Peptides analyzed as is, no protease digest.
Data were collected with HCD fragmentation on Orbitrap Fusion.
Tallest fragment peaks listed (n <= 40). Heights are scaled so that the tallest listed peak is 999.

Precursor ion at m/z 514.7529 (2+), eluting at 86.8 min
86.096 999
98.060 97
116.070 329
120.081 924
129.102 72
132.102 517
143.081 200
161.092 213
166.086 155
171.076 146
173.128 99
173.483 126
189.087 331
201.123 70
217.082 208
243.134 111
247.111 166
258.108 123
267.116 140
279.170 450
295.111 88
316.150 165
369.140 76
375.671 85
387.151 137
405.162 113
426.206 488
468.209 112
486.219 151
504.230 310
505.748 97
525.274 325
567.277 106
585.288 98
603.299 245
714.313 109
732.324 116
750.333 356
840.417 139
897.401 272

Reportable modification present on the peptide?
Yes, specifically oxidation on M7.

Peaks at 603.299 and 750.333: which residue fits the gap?
It works out to 147.034, which fits methionine (M) with oxidation (residue mass 147.035).

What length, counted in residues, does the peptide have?
It has 9 residues.

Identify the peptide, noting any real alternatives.
1) STSEVVM[Oxidation]FL (99%)

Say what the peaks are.
m/z 86.096: imm(L/I)
m/z 120.081: imm(F)
m/z 132.102: y1
m/z 161.092: a2
m/z 171.076: b2-H2O
m/z 189.087: b2
m/z 217.082: SE internal
m/z 247.111: VM[Oxidation] internal
m/z 258.108: b3-H2O
m/z 267.116: M[Oxidation]F-CO internal
m/z 279.170: y2
m/z 295.111: M[Oxidation]F internal
m/z 316.150: SEV internal
m/z 387.151: b4-H2O
m/z 405.162: b4
m/z 426.206: y3
m/z 486.219: b5-H2O
m/z 504.230: b5
m/z 505.748: p-H2O(2+)
m/z 525.274: y4
m/z 585.288: b6-H2O
m/z 603.299: b6
m/z 732.324: b7-H2O
m/z 750.333: b7
m/z 840.417: y7
m/z 897.401: b8

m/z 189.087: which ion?
The signal at m/z 189.087 is annotated b2: the first 2 residues (ST), charge 1+.